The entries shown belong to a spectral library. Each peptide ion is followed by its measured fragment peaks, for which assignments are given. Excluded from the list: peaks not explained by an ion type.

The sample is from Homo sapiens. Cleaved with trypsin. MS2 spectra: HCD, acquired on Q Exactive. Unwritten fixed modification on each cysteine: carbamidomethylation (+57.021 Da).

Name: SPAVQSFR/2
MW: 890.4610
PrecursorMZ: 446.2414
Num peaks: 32
141.103 14 int. PA-CO
143.119 11 int. AV-CO
157.098 45 a(2)
158.092 6 y(1)-NH3
169.098 20 int. PA
171.114 3 int. AV
175.120 22 y(1)
185.093 38 b(2)
198.088 1 int. QS-H2O
207.114 3 int. SF-CO
216.098 1 int. QS
228.136 2 a(3)
235.109 1 int. SF
238.120 8 b(3)-H2O
256.130 35 b(3)
268.168 5 int. PAV
299.172 1 int. AVQ
305.162 4 y(2)-NH3
322.188 4 y(2)
327.205 5 a(4)
355.198 3 b(4)
392.195 5 y(3)-NH3
402.723 27 y(7) 2+
409.221 23 y(3)
519.269 10 y(4)-H2O
520.254 10 y(4)-NH3
537.280 68 y(4)
636.349 73 y(5)
689.375 1 y(6)-H2O
690.361 5 y(6)-NH3
707.386 100 y(6)
804.444 8 y(7)
Estimated probability: 0.99

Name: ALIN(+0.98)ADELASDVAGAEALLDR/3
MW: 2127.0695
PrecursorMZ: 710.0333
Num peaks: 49
129.066 2 int. AG
157.134 25 a(2)
173.093 2 int. AE-CO
175.120 35 y(1)
185.130 26 b(2)
187.072 3 int. N(+0.98)A
200.104 4 int. AGA
201.088 8 int. AE
201.124 4 int. IN(+0.98)-CO
203.068 3 int. SD
215.140 4 int. EL-CO
229.118 3 int. IN(+0.98)
243.135 3 int. EL
245.076 2 int. DE
256.094 8 int. ASD-H2O
258.110 7 int. GAE
273.122 3 y(2)-NH3
274.104 3 int. ASD
290.148 14 y(2)
296.161 2 int. ELA-H2O
298.213 8 b(3)
300.157 3 int. IN(+0.98)A
302.102 2 int. N(+0.98)AD
302.135 2 int. SDV
314.172 2 int. ELA
316.116 2 int. ADE
329.146 8 int. AGAE
358.162 4 int. DEL
373.175 3 int. ASDV
403.232 24 y(3)
413.239 3 b(4)
429.200 9 int. ADEL
431.142 7 int. N(+0.98)ADE
516.316 20 y(4)
587.355 47 y(5)
599.304 8 b(6)
716.396 34 y(6)
728.347 26 b(7)
787.434 18 y(7)
841.436 18 b(8)
844.456 100 y(8)
912.469 8 b(9)
915.494 72 y(9)
1014.558 4 y(10)
1096.534 4 b(11)-H2O
1114.533 12 b(11)
1198.599 3 y(12)-H2O
1216.622 4 y(12)
1287.662 8 y(13)
Estimated probability: 0.99

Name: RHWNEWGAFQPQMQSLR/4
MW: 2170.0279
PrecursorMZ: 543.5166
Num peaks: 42
158.093 5 y(1)-NH3
159.092 35 immonium W
175.120 27 y(1)
198.124 5 int. QP-CO
226.119 25 int. QP
260.108 4 int. QM
276.135 15 int. FQ
288.204 4 y(2)
294.169 9 b(2)
296.151 4 int. HW-CO
297.649 5 b(4) 2+
324.146 8 int. HW
358.209 4 y(3)-NH3
362.170 9 b(5) 2+
375.236 17 y(3)
421.714 8 y(7)-NH3 2+
430.228 20 y(7) 2+
438.192 4 int. HWN
455.210 7 b(6) 2+
475.210 9 b(7)-NH3 2+
480.249 6 b(3)
483.722 100 b(7) 2+
486.272 6 y(4)-NH3
503.295 33 y(4)
510.730 6 b(8)-NH3 2+
519.241 47 b(8) 2+
567.232 9 int. HWNE
592.776 6 b(9) 2+
594.292 7 b(4)
634.335 68 y(5)
695.341 6 a(5)
723.334 25 b(5)
745.369 20 y(6)-NH3
762.393 19 y(6)
842.425 9 y(7)-NH3
859.448 65 y(7)
909.410 6 b(6)
966.438 16 b(7)
1009.478 15 a(8)
1037.472 33 b(8)
1156.544 7 a(9)
1184.538 6 b(9)
Estimated probability: 0.99